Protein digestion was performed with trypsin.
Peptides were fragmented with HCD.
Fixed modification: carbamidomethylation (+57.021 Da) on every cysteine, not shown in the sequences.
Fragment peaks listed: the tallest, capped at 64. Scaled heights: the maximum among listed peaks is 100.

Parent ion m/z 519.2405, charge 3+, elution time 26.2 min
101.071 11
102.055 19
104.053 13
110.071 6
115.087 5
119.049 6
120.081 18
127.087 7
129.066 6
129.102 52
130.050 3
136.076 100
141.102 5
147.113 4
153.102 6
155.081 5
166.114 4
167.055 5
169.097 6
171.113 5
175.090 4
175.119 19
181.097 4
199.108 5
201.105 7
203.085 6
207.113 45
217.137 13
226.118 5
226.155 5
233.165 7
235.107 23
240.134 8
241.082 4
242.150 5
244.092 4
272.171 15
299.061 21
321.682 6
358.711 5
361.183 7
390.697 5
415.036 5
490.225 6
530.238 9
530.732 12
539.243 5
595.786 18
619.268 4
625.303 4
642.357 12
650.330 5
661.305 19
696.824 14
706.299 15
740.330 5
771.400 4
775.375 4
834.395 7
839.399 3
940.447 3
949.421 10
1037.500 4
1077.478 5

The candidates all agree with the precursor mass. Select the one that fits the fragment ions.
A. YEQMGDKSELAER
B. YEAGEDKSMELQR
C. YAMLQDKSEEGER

C fits best. Matched b and y ions per candidate: 2 for A, 2 for B and 14 for C.

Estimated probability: 0.99
Peak labels:
- imm. Q, 101.071
- imm. E, 102.055
- imm. M, 104.053
- imm. Y, 136.076
- internal-AM-CO, 175.090
- y1, 175.119
- y3++, 181.097
- internal-AM, 203.085
- a2, 207.113
- b2, 235.107
- internal-LQ, 242.150
- internal-QD, 244.092
- y3, 361.183
- y4, 490.225
- y9-H2O++, 530.238
- y9-NH3++, 530.732
- y9++, 539.243
- y10++, 595.786
- y5, 619.268
- y11++, 661.305
- y12++, 696.824
- y6, 706.299
- y7, 834.395
- y8, 949.421
- y9, 1077.478
Probably mixed in: AGPAKEQEPMPTVDSHEPR (4+, m/z 519.75): b2 129.066, b3 226.118, y2 272.171, y5 625.303, y6 740.330, y7 839.399, y8 940.447, y9 1037.500